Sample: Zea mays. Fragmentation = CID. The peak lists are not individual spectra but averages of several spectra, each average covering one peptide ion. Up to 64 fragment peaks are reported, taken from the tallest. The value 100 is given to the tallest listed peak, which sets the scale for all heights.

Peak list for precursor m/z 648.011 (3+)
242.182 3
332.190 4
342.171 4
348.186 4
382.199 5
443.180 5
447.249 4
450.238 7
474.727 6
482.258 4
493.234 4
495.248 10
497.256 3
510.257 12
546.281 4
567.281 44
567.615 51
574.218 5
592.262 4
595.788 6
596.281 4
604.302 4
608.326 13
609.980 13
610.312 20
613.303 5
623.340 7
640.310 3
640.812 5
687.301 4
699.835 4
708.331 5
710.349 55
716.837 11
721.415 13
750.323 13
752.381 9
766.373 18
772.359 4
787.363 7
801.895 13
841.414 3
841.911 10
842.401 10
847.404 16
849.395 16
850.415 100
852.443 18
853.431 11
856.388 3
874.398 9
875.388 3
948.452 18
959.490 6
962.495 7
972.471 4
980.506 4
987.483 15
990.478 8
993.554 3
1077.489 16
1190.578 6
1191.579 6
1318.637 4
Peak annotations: {"450.238": "y3", "613.303": "y4", "710.349": "y5", "847.404": "y6", "948.452": "y7", "474.727": "y7++", "1077.489": "y8", "1190.578": "y9", "595.788": "y9++", "1318.637": "y10", "567.615": "y14+++", "610.312": "y15+++", "242.182": "b2", "708.331": "y11-H2O++", "841.911": "y14-H2O++", "842.401": "y14-NH3++", "596.281": "y9++ iso1", "1191.579": "y9 iso1"}
Peptide: IKPAVN(+0.98)QIETHPYFQR (prob. 80%); or IKPAVNQ(+0.98)IETHPYFQR (prob. 15%)
The site of the modification is ambiguous.